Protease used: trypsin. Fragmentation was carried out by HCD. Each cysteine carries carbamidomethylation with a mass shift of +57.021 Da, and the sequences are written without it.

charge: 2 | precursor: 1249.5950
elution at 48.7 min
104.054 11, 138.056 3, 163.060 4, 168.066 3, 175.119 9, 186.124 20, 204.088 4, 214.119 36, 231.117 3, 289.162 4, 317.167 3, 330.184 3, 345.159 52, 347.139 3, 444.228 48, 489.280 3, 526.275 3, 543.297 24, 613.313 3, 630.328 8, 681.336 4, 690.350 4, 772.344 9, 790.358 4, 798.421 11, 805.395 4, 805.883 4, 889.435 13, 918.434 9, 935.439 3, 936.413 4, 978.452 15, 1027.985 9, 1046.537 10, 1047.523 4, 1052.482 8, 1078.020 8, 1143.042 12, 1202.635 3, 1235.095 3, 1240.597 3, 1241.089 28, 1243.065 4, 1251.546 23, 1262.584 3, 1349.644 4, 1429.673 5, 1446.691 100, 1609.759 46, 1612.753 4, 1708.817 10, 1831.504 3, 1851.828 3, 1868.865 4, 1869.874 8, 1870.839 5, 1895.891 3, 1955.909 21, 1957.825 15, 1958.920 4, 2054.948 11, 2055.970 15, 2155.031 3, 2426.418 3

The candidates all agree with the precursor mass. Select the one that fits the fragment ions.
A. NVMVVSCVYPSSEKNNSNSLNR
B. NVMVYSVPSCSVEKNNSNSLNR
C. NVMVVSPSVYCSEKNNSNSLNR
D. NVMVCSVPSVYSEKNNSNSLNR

NVMVVSCVYPSSEKNNSNSLNR, labeled A.

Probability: 99%
Explained peaks:
104.05: imm M
175.12: y1
186.12: a2
214.12: b2
231.12: int. VM
289.16: y2
317.17: a3
330.18: int. VMV
345.16: b3
347.14: int. VSC
444.23: b4
489.28: y4
526.28: b5-NH3
543.30: b5
613.31: b6-NH3
630.33: b6
690.35: y6
772.34: b7-H2O
790.36: b7
805.40: y14²⁺
889.44: b8
918.43: y8
978.45: y17²⁺
1027.99: y18²⁺
1046.54: y9
1052.48: b9
1143.04: y20²⁺
1240.60: prec-H2O²⁺
1241.09: prec-NH3²⁺
1349.64: y12
1429.67: y13-NH3
1446.69: y13
1609.76: y14
1708.82: y15
1851.83: y16-NH3
1868.87: y16
1869.87: y16 iso1
1895.89: b17
1955.91: y17
2054.95: y18